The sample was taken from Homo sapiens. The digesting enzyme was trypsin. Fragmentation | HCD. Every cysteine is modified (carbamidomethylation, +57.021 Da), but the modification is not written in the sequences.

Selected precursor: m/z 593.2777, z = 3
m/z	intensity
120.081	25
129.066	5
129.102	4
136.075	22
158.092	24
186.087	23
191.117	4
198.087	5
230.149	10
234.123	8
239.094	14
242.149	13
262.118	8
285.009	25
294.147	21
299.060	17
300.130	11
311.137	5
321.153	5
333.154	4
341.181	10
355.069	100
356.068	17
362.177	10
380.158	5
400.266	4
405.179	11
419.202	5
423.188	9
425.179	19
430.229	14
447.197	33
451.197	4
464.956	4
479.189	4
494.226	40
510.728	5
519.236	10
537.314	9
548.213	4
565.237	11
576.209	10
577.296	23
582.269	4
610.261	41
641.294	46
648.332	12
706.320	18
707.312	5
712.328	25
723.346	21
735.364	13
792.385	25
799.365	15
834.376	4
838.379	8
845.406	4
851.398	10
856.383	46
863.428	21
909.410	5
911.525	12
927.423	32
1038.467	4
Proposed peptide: NANFYLQAGSAFAEM[Oxidation]K
Chance of being right: 99%
Modified residues: oxidation on M15
Theoretical neutral mass: 1776.8141 Da
Precursor mass error: -1.6 ppm
Matched intensity: 71%
Backbone bonds with an ion: 13 of 15
Fragment ions: 856.383 is y8 | 641.294 is y5 | 610.261 is b5 | 494.226 is y4 | 447.197 is b4 | 927.423 is y9 | 120.081 is imm. F | 712.328 is y6 | 792.385 is y8-CH4SO | 158.092 is a2 | 577.296 is y5-CH4SO | 186.087 is b2 | 136.075 is imm. Y | 723.346 is b6 | 863.428 is y9-CH4SO | 294.147 is y2 | 425.179 is internal-NFY | 706.320 is b6-NH3 | 799.365 is y7 | 430.229 is y4-CH4SO | 242.149 is internal-LQ | 735.364 is y7-CH4SO | 648.332 is y6-CH4SO | 405.179 is y3-H2O | 300.130 is b3 | 519.236 is y10-H2O++ | 230.149 is y2-CH4SO | 851.398 is b7 | 423.188 is y3 | 838.379 is y8-H2O | 234.123 is internal-NF-CO | 262.118 is internal-NF | 129.066 is internal-AG | 419.202 is a4 | 909.410 is y9-H2O | 321.153 is y5++ | 311.137 is internal-FY | 834.376 is b7-NH3 | 129.102 is y1-H2O | 333.154 is internal-ANF | 582.269 is a5